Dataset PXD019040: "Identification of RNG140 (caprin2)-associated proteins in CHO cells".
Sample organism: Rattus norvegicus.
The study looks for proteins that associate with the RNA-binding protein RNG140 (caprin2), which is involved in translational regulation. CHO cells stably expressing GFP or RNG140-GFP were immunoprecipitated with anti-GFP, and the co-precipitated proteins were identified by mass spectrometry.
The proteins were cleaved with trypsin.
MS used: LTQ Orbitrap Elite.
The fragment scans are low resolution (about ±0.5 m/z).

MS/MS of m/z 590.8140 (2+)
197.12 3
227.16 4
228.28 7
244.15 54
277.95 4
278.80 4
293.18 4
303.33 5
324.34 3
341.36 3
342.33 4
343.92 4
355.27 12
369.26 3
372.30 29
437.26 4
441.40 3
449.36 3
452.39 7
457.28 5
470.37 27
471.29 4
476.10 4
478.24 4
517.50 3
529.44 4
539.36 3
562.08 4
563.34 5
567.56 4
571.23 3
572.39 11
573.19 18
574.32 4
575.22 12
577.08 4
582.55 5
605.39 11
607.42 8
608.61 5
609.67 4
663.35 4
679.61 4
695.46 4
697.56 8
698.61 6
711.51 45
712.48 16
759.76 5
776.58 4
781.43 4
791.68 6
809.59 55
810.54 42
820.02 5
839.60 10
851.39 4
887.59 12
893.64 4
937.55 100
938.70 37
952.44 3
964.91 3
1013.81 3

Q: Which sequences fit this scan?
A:
1. ELVQPEIQPQ 0.99

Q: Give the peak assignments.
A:
mz,ion
937.55,b8
809.59,b7
244.15,y2
711.51,y6
372.30,y3
470.37,b4
712.48,y6+i
355.27,y3-17
839.60,y7
452.39,b4-18
471.29,b4+i
342.33,b3
567.56,b5
324.34,b3-18